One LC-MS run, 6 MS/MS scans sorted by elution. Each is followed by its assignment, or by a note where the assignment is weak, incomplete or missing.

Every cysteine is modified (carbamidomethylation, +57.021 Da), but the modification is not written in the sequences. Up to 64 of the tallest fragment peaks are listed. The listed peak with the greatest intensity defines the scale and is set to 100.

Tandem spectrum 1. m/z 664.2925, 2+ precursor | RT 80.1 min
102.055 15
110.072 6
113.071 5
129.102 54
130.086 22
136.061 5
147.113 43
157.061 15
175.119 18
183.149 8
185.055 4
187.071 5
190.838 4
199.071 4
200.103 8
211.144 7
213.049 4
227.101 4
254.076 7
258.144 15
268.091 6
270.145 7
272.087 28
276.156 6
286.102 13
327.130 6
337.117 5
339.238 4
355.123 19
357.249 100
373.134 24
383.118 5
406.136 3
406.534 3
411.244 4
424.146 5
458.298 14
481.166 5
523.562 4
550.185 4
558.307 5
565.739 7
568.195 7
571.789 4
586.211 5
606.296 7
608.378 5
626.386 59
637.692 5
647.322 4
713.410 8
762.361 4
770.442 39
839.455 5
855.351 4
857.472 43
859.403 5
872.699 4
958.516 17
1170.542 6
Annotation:
129.102,y1-H2O
130.086,y1-NH3
147.113,y1
157.061,b2-H3PO4
183.149,internal PL-CO
211.144,internal PL
270.145,internal PAT
272.087,b3-H3PO4
339.238,y3-H2O
357.249,y3
373.134,b4-H3PO4
458.298,y4
571.789,y12-H3PO4^2
608.378,y6-H2O
626.386,y6
713.410,y7
770.442,y8
839.455,y9-H2O
857.472,y9
958.516,y10
Likeliest peptide: SS(ph)DTSGSPATPLK (probable); S(ph)SDTSGSPATPLK (unlikely)
The doubt is over which residue is modified.
Modified residues: phosphorylation on S2
Measured neutral mass: 1326.570 Da

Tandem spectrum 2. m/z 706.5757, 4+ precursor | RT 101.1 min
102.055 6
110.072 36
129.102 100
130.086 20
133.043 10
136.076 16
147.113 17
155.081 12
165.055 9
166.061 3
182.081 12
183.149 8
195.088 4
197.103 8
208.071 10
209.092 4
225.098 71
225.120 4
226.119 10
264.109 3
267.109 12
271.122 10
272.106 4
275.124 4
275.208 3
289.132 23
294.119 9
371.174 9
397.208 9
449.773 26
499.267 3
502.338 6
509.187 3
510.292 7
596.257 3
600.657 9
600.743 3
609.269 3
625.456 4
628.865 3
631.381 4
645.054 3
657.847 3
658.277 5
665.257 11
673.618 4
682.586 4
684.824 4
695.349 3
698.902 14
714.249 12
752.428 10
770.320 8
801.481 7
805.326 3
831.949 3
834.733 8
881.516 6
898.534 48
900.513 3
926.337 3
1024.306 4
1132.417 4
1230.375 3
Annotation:
102.055,E immonium
110.072,H immonium
129.102,y1-H2O
130.086,y1-NH3
133.043,C(cam) immonium
147.113,y1
155.081,internal PG
197.103,a2
225.098,b2
267.109,internal HE
275.124,internal HH
275.208,y2
289.132,internal CK
294.119,b3-H3PO4
371.174,internal PIC
397.208,internal PGLE
449.773,y8^2
499.267,internal PICK
502.338,y4
510.292,internal PGLEL
600.657,y15^3
600.743,b11-H3PO4^2
631.381,y5
665.257,b12-H3PO4^2
698.902,y12^2
714.249,b12^2
770.320,b14-H3PO4^2
801.481,y7
831.949,y14^2
881.516,y8-NH3
898.534,y8
926.337,b9-H3PO4
Likeliest peptide: SHS(ph)DSDLSDHHEPICKPGLELNKK (possible); SHSDSDLS(ph)DHHEPICKPGLELNKK (unlikely); SHSDS(ph)DLSDHHEPICKPGLELNKK (unlikely)
The doubt is over which residue is modified.
Measured neutral mass: 2822.274 Da

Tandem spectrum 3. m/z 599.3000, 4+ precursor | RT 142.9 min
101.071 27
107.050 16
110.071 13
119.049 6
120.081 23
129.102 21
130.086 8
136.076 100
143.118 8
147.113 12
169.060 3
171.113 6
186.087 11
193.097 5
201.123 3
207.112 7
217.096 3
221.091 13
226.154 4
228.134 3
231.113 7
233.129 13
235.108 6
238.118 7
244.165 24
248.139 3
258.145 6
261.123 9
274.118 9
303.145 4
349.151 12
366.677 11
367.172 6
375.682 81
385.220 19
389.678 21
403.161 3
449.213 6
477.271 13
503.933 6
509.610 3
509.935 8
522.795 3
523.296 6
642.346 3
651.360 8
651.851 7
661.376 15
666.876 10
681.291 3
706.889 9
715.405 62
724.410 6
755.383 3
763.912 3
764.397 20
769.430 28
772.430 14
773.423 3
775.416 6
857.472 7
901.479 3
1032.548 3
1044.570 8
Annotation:
101.071,Q immonium
120.081,F immonium
129.102,y1-H2O
130.086,y1-NH3
136.076,Y immonium
143.118,internal GL-CO
147.113,y1
171.113,internal GL
186.087,internal GQ
193.097,a2
201.123,y2-NH3
207.112,internal FS-CO
217.096,internal FS-H2O
221.091,b2
228.134,internal LN
235.108,internal FS
258.145,internal SGL
349.151,b3
385.220,y7^2
509.935,y14^3
666.876,y13-H3PO4^2
715.405,y14-H3PO4^2
755.383,y14-H2O^2
764.397,y14^2
769.430,y7
772.430,y15-H3PO4^2
857.472,y17-H3PO4^2
Likeliest peptide: YGQFSGLNPGGRPIT(ph)PPRNSAK (probable)
Modified residues: phosphorylation on T15
Measured neutral mass: 2393.171 Da

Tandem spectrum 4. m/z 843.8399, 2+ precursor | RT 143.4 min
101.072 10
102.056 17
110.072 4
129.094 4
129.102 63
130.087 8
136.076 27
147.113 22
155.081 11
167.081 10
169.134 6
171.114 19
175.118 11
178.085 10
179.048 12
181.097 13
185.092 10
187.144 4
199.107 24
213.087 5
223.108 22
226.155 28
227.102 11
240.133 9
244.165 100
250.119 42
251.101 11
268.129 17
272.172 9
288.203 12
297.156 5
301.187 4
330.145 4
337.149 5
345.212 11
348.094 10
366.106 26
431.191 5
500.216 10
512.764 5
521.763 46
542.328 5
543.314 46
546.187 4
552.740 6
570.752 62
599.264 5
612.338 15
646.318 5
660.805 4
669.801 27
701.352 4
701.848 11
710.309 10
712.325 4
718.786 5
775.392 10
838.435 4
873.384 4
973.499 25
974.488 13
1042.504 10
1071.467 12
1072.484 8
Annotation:
129.102,y1-H2O
130.087,y1-NH3
136.076,Y immonium
147.113,y1
167.081,internal SP-H2O
171.114,internal PT-CO
181.097,internal PT-H2O
185.092,internal SP
199.107,internal PT
223.108,a2
226.155,y2-H2O
244.165,y2
251.101,b2
330.145,b3-H2O
345.212,y3
348.094,internal PTS(ph)-H2O
366.106,internal PTS(ph)
431.191,b4-H2O
543.314,y5
570.752,y10-H3PO4^2
612.338,y6-H3PO4
669.801,y12-H3PO4^2
710.309,y6
718.786,y12^2
775.392,y7-H3PO4
873.384,y7
973.499,y9-H3PO4
1071.467,y9
Likeliest peptide: YSPTS(ph)PTYS(ph)PTTPK (probable); YSPT(ph)SPTYS(ph)PTTPK (unlikely)
The doubt is over which residue is modified.
Modified residues: phosphorylation on S5 and phosphorylation on S9
Measured neutral mass: 1685.665 Da

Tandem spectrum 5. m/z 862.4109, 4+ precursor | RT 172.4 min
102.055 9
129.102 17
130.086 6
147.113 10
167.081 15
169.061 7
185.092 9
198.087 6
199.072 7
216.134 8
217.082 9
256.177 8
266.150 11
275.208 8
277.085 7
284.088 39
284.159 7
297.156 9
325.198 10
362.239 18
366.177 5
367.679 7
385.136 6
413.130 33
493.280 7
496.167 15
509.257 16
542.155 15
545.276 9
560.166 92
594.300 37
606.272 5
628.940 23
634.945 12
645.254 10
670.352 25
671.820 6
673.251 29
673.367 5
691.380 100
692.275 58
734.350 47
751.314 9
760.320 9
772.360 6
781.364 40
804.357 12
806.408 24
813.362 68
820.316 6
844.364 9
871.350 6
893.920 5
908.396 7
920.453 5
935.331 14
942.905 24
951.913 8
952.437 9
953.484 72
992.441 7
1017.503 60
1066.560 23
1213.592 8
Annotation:
102.055,E immonium
129.102,y1-H2O
130.086,y1-NH3
147.113,y1
256.177,b2
266.150,internal VPS-H2O
284.159,internal VPS
297.156,internal PAQ
325.198,b3-H3PO4
367.679,y7^2
509.257,y10^2
594.300,b6-H3PO4
634.945,b18^3
670.352,y7-CH4SO
692.275,b6
734.350,y7
751.314,b14-H2O^2
760.320,b14^2
844.364,b16^2
908.396,b17^2
920.453,y9
942.905,b18-H2O^2
951.913,b18^2
992.441,b19-H2O^2
1017.503,y10
Likeliest peptide: RVS(ph)GPDPKPGSNCSPAQSVLSEVPSVPTNGM(ox)AK (probable)
Modified residues: phosphorylation on S3 and oxidation on M31
Measured neutral mass: 3445.614 Da

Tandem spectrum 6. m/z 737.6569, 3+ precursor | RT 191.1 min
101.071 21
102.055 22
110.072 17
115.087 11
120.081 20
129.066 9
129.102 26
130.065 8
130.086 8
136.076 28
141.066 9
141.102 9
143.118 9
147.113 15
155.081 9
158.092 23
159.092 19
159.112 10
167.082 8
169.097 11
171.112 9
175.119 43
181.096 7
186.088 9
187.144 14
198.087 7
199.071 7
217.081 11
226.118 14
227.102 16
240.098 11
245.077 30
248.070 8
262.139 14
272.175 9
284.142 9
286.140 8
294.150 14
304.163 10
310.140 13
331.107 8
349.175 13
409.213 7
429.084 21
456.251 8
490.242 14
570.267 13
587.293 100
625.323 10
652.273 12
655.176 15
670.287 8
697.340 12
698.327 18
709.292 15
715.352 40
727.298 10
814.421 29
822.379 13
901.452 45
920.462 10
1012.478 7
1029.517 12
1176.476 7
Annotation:
101.071,Q immonium
102.055,E immonium
143.118,internal LG-CO
158.092,y1-NH3
159.092,W immonium
171.112,internal LG
175.119,y1
217.081,internal DE-CO
226.118,internal QP
227.102,internal PE
245.077,internal DE
248.070,b2
284.142,internal PW
286.140,internal GLD
294.150,y4^2
304.163,y2
331.107,b3-H3PO4
349.175,y5-H2O^2
429.084,b3
490.242,y3
570.267,y4-NH3
587.293,y4
625.323,internal PELGLD
655.176,b5
670.287,b6-H3PO4
697.340,y5-H2O
698.327,y5-NH3
715.352,y5
814.421,y6
901.452,y7
1012.478,y8-NH3
1029.517,y8
Likeliest peptide: CST(ph)PELGLDEQSVQPWER (probable); CS(ph)TPELGLDEQSVQPWER (unlikely)
The doubt is over which residue is modified.
Modified residues: phosphorylation on T3
Measured neutral mass: 2209.949 Da

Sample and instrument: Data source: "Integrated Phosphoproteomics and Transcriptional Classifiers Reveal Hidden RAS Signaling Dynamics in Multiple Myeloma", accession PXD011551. Origin (species): Homo sapiens. Recorded for this sample: health: multiple myeloma; strain: AMO-1; extract: phosphopeptide enrichment (Fe3+-IMAC). Protein cleavage by trypsin. Note that the data were acquired on Q Exactive Plus with HCD fragmentation.